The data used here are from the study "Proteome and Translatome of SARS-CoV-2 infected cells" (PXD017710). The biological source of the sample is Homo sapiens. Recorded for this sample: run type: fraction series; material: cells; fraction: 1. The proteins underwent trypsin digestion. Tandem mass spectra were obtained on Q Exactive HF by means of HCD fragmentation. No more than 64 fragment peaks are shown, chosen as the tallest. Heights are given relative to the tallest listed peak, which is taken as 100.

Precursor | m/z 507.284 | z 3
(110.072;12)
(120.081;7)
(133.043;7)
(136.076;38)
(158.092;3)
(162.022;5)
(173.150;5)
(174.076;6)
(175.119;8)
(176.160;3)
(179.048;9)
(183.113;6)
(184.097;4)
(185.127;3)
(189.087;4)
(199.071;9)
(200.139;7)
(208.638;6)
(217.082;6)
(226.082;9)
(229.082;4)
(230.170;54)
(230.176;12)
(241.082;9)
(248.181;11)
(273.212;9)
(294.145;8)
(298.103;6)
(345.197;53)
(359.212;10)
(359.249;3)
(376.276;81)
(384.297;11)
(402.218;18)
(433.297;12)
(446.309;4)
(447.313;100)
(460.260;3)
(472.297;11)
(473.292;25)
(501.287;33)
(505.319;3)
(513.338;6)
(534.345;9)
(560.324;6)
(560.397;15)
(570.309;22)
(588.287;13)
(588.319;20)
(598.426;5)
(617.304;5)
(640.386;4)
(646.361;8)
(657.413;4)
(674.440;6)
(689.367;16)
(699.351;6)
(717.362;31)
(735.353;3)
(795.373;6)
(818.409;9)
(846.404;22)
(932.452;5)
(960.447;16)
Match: [TMT6plex]-N[Deamidated]GVSEENLAK[TMT6plex]
Match probability: 0.99
Bond coverage: 9 of 9; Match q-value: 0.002; From protein: Syntaxin-binding protein 2 (STXBP2, Q15833); Protein positions: 415-424; Precursor neutral mass: 1518.830 Da
Peaks accounted for: 376.276 y1; 447.313 y2; 560.397 y3; 674.440 y4; 345.197 b1; 402.218 b2; 501.287 b3; 588.319 b4; 717.362 b5; 846.404 b6; 960.447 b7; 359.249 y1-NH3; 657.413 y4-NH3; 570.309 b4-H2O; 699.351 b5-H2O; 473.292 a3; 560.324 a4; 689.367 a5; 818.409 a6; 932.452 a7; 185.127 internal-LA; 189.087 internal-SE-CO; 199.071 internal-SE-H2O; 217.082 internal-SE; 230.170 tag ion